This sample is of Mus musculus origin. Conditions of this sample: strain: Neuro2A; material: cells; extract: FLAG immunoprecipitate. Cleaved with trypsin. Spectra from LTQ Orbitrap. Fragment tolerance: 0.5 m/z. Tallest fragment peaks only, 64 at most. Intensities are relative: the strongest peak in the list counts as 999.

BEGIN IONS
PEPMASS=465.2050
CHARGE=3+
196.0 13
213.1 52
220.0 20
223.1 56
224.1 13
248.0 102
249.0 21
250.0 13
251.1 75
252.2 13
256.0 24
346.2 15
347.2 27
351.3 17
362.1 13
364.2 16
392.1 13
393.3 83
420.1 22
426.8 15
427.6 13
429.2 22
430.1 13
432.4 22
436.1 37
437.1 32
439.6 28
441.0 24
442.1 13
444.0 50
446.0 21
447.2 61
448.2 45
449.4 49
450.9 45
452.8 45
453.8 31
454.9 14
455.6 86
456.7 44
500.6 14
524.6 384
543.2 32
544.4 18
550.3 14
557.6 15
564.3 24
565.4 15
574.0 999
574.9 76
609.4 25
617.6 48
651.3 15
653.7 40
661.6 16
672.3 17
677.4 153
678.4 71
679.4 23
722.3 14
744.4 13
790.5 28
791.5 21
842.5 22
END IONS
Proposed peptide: SC[Carbamidomethyl]VFDIEAC[Carbamidomethyl]HR (prob. 99%)
Monoisotopic mass: 1392.5915 Da
Mass error: +1.2 ppm
Bond coverage: 6 of 10
Source protein: PDZ domain-containing protein 8 (Pdzd8, B9EJ80)
Residues: 692-702
Protein's organism: Mus musculus
Peptide ends: one end was not made by the enzyme
Identified fragments: 220.0 a2, 248.0 b2, 347.2 b3, 393.3 y6^2, 450.9 y7^2, 524.6 y8^2, 543.2 y4, 574.0 y9^2, 609.4 b5, 653.7 y10^2